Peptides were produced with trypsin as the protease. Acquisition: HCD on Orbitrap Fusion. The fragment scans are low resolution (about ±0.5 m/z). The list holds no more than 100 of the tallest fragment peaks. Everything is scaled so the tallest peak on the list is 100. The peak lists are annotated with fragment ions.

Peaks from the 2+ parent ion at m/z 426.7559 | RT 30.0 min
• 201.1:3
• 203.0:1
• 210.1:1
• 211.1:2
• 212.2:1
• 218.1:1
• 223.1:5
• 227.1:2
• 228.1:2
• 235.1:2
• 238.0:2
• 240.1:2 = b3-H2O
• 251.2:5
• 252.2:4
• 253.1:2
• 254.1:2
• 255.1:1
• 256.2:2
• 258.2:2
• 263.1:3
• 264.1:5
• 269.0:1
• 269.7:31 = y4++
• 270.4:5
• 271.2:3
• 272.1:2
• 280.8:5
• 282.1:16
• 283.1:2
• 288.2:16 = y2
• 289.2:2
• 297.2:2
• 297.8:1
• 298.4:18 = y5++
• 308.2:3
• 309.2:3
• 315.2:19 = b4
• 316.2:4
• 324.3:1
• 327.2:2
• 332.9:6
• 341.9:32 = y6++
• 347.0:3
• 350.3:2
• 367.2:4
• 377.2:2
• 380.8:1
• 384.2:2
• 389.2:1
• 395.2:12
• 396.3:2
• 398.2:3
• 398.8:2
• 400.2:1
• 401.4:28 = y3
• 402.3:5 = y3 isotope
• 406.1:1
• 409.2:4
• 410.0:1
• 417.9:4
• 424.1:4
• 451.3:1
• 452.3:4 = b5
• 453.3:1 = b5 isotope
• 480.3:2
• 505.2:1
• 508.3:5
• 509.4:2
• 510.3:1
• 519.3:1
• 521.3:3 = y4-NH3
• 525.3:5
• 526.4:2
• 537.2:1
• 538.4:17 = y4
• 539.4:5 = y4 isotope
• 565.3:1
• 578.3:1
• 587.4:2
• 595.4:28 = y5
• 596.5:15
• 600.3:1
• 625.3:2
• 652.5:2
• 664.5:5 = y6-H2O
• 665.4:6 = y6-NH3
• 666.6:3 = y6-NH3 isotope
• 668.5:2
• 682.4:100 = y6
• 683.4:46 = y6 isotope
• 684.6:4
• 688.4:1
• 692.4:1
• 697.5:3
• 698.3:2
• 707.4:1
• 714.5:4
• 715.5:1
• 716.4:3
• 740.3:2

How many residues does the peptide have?
Number of residues: 8.

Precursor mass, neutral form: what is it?
851.497 Da. Working: subtract the proton mass 1.00728 from the m/z, then multiply by 2.

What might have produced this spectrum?
GLSGHILR (confidence 99%)

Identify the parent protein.
Small ribosomal subunit protein uS14c (rps14, P56804), residues 77 to 84.

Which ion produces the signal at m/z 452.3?
The peak at m/z 452.3 is b5: the first 5 residues (GLSGH), charge 1+.

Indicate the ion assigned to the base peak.
That peak, m/z 682.4, is y6: the last 6 residues (SGHILR), charge 1+.

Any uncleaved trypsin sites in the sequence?
Count: 0.